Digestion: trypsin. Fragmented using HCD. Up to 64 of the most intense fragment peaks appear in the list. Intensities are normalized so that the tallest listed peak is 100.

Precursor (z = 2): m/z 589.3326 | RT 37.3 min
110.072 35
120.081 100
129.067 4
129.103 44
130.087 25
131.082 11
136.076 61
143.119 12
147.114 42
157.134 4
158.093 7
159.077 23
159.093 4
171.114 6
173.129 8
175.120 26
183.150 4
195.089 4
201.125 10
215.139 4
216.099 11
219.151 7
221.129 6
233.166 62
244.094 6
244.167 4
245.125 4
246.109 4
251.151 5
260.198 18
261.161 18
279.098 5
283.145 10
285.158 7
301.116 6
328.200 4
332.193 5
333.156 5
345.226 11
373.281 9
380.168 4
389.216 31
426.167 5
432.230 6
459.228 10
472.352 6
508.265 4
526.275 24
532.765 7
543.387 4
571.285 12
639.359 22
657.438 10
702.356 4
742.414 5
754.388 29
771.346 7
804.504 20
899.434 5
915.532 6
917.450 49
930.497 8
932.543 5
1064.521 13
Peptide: TGSQFNAVILK
Est. probability: 99%
Mods: none
Elemental formula: C53H88N14O16
Theoretical neutral mass: 1176.6503 Da
Share of listed intensity explained: 36%
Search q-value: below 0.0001
Order not shown by the fragments: T1-G2
Peaks accounted for:
110.072 35 none
120.081 100 F immonium
129.067 4 none
129.103 44 y1-H2O
130.087 25 y1-NH3
131.082 11 a2
136.076 61 none
143.119 12 none
147.114 42 y1
157.134 4 none
158.093 7 none
159.077 23 b2
159.093 4 none
171.114 6 none
173.129 8 none
175.120 26 none
183.150 4 none
195.089 4 none
201.125 10 none
215.139 4 none
216.099 11 none
219.151 7 none
221.129 6 none
233.166 62 none
244.094 6 none
244.167 4 none
245.125 4 none
246.109 4 b3
251.151 5 none
260.198 18 y2
261.161 18 none
279.098 5 none
283.145 10 none
285.158 7 int. NAV
301.116 6 none
328.200 4 none
332.193 5 none
333.156 5 int. FNA
345.226 11 none
373.281 9 y3
380.168 4 none
389.216 31 none
426.167 5 none
432.230 6 none
459.228 10 none
472.352 6 y4
508.265 4 none
526.275 24 none
532.765 7 none
543.387 4 y5
571.285 12 none
639.359 22 none
657.438 10 y6
702.356 4 none
742.414 5 none
754.388 29 none
771.346 7 none
804.504 20 y7
899.434 5 none
915.532 6 y8-NH3
917.450 49 none
930.497 8 none
932.543 5 y8
1064.521 13 none